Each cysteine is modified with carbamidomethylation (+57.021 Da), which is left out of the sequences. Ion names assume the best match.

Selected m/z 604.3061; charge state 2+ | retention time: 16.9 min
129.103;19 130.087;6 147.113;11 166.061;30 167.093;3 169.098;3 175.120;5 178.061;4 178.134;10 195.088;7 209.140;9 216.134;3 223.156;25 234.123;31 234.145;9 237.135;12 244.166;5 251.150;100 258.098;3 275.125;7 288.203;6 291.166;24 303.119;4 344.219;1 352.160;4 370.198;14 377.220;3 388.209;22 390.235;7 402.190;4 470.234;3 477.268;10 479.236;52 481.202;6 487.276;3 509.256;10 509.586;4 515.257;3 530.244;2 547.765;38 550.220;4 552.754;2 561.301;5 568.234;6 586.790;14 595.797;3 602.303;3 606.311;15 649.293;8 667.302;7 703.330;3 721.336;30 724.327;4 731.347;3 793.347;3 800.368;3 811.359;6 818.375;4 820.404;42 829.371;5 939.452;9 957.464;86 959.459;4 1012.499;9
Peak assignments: y1 (147.11), y2 (234.15), y3 (291.17), y4 (390.24), y5 (477.27), y6 (606.31), y7 (721.34), y8 (820.40), y9 (957.46), y9 2+ (479.24), y10 2+ (547.77), b2 (251.15), b3 (388.21), b4 (487.28), b5 (602.30), b6 (731.35), b7 (818.38), y1-H2O (129.10), y1-NH3 (130.09), y2-H2O (216.13), y7-H2O (703.33), y8-NH3 2+ (402.19), y9-H2O (939.45), y9-H2O 2+ (470.23), b3-H2O (370.20), b7-H2O (800.37), a2 (223.16), parent-NH3 2+ (595.80), int HV-CO (209.14), int HV (237.14), int HH (275.13), int HVD (352.16), int HVDE (481.20)
Matches:
- LHHVDESVGSK, 0.99
Monoisotopic mass: 1206.5993 Da
Matched intensity: 74%
Backbone bonds with an ion: 10 of 10
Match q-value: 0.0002
Source protein: Mineralization regulator ANKH (ANKH, Q9HCJ1)
Residues whose order the peaks leave open: none

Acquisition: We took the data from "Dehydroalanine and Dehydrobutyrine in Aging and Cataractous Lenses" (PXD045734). Sample species: Homo sapiens. The sample: material: lens fiber cells; extract: urea-insoluble fraction. Digestion of the proteins employed trypsin. The fragmentation method was HCD, and the measurements were made on Q Exactive.